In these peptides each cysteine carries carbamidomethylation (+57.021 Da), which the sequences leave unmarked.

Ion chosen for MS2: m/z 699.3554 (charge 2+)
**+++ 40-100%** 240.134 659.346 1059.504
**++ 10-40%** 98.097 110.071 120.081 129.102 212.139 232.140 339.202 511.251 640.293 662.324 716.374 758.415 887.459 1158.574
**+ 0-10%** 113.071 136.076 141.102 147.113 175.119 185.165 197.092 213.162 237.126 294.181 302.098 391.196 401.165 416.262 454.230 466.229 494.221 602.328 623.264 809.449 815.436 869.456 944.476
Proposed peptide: unassigned
Observed mass: 1396.696 Da

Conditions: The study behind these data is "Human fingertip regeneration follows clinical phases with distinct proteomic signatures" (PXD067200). Sample source (organism): Homo sapiens. Experimental condition: material: wound fluid; clinical group: fingertip amputation wound; treatment: silicone finger cap. Digestion was done with trypsin. The mass spectrometer was Q Exactive HF.